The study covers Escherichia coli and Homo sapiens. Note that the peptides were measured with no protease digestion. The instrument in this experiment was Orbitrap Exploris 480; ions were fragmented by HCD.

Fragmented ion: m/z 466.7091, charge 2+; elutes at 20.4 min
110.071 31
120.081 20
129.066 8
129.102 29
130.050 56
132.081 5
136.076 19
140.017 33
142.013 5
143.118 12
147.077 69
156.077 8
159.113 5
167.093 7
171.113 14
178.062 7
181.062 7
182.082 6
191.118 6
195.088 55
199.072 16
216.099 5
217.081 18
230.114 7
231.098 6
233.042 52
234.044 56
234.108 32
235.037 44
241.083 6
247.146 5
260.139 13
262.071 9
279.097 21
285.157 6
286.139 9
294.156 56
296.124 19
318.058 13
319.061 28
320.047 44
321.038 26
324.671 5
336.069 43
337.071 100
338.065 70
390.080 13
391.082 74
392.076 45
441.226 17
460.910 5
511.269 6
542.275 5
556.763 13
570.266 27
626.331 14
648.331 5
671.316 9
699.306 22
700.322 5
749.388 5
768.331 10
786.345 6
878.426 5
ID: GHVFEESQ
Reliability: 99%
PTMs: none | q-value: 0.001 | Protein: Elongation factor 2 (EEF2, P13639) | Position in protein: 768-775 | Order not fixed by the main ion series: G1-H2
Ion assignments: 147.08 y1, 130.05 y1-NH3, 294.16 b3, 195.09 b2, 234.11 y2, 110.07 immonium H, 570.27 b5, 699.31 b6, 120.08 immonium F, 217.08 y2-NH3, 441.23 b4, 768.33 b7-H2O, 671.32 a6, 129.07 y1-H2O, 167.09 a2, 786.35 b7, 542.28 a5, 216.10 y2-H2O